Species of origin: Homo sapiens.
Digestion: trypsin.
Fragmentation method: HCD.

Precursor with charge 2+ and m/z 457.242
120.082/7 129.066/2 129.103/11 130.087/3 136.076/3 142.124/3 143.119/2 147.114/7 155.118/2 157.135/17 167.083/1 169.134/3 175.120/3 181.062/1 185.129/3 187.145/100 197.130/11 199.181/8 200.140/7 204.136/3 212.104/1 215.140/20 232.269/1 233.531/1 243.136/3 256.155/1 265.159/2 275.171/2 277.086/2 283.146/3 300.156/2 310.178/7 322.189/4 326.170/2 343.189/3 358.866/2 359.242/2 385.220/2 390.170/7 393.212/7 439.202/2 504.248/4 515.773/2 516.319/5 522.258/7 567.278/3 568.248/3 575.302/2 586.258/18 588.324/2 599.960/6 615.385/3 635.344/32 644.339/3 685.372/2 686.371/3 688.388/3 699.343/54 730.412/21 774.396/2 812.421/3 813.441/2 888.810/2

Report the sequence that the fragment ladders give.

Charge 2+ and m/z 457.242 put the neutral mass of the precursor at 912.469 Da.

Beginning at water plus a proton (19.018), read the y ions from the C-terminus:
y1 147.114: +128.096 = K
y2 310.178: +163.064 = Y
y4 586.258: +276.080 = perhaps E + M(+15.99) (order unknown)
y5 699.343: +113.085 = L/I
y6 812.421: +113.078 = L/I
Interval from the last y ion to the full peptide (MH+): 101.06 = T

Sequence with mass gaps: TLL[276.080 Da]YK. L stands for leucine or isoleucine, which have the same mass.

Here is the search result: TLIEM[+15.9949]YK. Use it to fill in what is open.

EM[+15.9949] weighs 276.078, for the gap of 276.080.
Calculated mass 912.463 Da; observed 912.469 Da.

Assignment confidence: 0.99
Labelled peaks: {"y1": 147.114, "y2": 310.178, "y4": 586.258, "y5": 699.343, "y6": 812.421, "b2": 215.140, "y1-H2O": 129.103, "y1-NH3": 130.087, "y3-CH4SO": 393.212, "y3-H2O": 439.202, "y4-CH4SO": 522.258, "y4-H2O": 568.248, "y5-CH4SO": 635.344, "b2-H2O": 197.130, "a2": 187.145, "internal-IE": 243.136, "internal-EM[+15.9949]": 277.086, "internal-IEM[+15.9949]": 390.170, "immonium Y": 136.076}